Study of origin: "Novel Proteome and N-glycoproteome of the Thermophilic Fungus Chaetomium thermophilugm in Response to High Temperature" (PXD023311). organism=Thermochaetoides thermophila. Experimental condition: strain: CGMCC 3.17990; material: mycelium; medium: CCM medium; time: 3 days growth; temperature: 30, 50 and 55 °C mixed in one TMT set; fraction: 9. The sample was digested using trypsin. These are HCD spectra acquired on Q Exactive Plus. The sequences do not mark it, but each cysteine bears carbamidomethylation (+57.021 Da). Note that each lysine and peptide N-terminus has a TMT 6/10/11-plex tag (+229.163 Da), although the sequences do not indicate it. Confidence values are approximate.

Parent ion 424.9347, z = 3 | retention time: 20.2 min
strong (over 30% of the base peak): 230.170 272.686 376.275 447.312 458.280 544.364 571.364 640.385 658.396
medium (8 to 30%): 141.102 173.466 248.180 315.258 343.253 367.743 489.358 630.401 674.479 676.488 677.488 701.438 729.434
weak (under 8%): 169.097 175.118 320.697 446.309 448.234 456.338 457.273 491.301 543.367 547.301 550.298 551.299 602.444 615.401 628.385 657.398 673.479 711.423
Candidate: IDLSAPAK (prob. 99%)
Theoretical neutral mass: 1271.7855 Da | Precursor error: -2.5 ppm | Bond coverage: 7 of 7 | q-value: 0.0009 | Source protein: Phosphoacetylglucosamine mutase (CTHT_0052760, G0SDR9)
Marked peaks: y1 +K = 376.275, y2 +A = 447.312, y3 +P = 544.364, y3 2+ = 272.686, y4 +A = 615.401, b1 +I = 343.253, b2 +D = 458.280, b3 +L = 571.364, b4 +S = 658.396, b5 +A = 729.434, b4-H2O = 640.385, b5-H2O = 711.423, a1 = 315.258, a3 = 543.367, a4 = 630.401, a5 = 701.438, internal AP-CO = 141.102, internal AP = 169.097, whole tag = 230.170